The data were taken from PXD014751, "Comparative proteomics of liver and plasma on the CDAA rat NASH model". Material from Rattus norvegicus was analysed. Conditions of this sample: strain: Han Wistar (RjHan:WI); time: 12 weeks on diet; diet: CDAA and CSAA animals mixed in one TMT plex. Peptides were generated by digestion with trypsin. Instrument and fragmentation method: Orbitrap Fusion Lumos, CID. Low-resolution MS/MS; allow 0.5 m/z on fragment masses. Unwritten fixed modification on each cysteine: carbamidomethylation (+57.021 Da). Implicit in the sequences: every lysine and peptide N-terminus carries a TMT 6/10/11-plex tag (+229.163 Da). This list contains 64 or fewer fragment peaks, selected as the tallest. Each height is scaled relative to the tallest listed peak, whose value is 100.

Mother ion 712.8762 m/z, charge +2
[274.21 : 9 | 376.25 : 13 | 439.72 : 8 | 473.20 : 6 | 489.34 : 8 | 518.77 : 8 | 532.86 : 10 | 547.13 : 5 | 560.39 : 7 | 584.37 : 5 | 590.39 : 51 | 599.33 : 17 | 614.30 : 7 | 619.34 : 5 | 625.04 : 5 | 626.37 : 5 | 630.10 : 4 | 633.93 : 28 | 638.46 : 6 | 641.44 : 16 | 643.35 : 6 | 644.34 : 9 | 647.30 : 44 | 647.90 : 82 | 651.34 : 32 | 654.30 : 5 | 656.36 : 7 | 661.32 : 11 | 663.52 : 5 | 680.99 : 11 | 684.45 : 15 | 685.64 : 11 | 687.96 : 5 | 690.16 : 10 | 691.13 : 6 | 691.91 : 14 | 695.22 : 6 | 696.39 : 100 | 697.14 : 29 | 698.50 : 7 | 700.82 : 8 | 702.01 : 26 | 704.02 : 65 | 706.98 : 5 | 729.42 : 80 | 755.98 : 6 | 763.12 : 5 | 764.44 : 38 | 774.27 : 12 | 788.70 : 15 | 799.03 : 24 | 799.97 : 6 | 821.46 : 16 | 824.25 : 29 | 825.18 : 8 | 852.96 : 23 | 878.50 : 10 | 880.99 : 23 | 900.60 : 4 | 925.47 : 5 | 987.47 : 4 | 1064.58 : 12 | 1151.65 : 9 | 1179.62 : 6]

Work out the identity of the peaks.
b9^2 532.86
y4 547.13
b10^2 590.39
y6-H2O 643.35
y6-NH3 644.34
b11^2 647.30
b5 651.34
y6 661.32
prec-H2O^2 704.02
b6 764.44
y7 774.27
b7 821.46
b8 878.50
y10 987.47
b9 1064.58
b10 1179.62

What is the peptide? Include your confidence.
HAGGVLGGWDNL (confidence 0.99)

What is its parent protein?
NADH dehydrogenase [ubiquinone] flavoprotein 1, mitochondrial (Ndufv1, A0A8I6ALF5), residues 303 to 314.

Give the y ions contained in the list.
y4, y6, y7 and y10.

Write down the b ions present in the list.
b5, b6, b7, b8, b9, b10 and b11.

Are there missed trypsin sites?
None present.